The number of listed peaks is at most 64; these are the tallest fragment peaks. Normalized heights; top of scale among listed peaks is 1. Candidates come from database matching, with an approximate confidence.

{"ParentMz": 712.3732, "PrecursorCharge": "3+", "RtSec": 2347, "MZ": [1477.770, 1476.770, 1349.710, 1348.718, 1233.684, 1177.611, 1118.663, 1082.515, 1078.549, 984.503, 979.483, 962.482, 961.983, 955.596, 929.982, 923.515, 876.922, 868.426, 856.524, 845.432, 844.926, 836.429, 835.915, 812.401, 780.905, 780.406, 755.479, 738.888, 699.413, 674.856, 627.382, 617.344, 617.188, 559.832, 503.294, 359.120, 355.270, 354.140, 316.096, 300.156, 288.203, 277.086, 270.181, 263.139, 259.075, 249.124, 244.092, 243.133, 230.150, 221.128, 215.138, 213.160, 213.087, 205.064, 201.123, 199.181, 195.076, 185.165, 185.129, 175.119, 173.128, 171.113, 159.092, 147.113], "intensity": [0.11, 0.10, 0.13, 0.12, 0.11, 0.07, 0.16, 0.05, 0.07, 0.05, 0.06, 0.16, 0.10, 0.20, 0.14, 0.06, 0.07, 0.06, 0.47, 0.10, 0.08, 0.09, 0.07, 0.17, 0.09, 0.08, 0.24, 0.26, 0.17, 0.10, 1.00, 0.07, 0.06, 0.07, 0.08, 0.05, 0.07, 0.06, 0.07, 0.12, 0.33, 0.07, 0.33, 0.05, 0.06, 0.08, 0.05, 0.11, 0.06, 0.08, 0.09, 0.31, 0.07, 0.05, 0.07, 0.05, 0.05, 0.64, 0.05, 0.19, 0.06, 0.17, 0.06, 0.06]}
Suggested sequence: IVGLEM[+15.9949]GADDYVTKPLELR [confident, 99%]
Modified residues: oxidation on M6; Mass error: -0.1 ppm; Cleavages seen: 14 of 18; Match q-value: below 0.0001
Ions assigned: 171.113 internal GL, 173.128 internal VT-CO, 175.119 y1, 185.165 a2, 201.123 internal VT, 205.064 internal M[+15.9949]G, 213.160 b2, 215.138 internal LE-CO, 230.150 internal TK, 243.133 internal LE, 244.092 internal GAD, 259.075 internal EM[+15.9949]-H2O, 263.139 internal YV, 270.181 b3, 277.086 internal EM[+15.9949], 288.203 y2, 300.156 internal GLE, 359.120 internal GADD, 559.832 y9++, 617.344 y10++, 627.382 y5, 674.856 y11++, 738.888 y13++, 755.479 y6, 780.406 y14-CH4SO++, 780.905 y14-CH4SO++ isotope, 812.401 y14++, 844.926 y15-CH4SO++, 845.432 y15-CH4SO++ isotope, 856.524 y7, 876.922 y15++, 929.982 y17-CH4SO++, 955.596 y8, 961.983 y17++, 962.482 y17++ isotope, 1118.663 y9, 1233.684 y10, 1348.718 y11, 1349.710 y11 isotope, 1476.770 y13, 1477.770 y13 isotope

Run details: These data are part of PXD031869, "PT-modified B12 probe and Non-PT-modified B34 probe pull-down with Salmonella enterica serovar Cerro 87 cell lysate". The sample analysed here came from Salmonella enterica subsp. enterica serovar Cerro. The peptides come from proteins digested with trypsin. The peptides were measured on Q Exactive.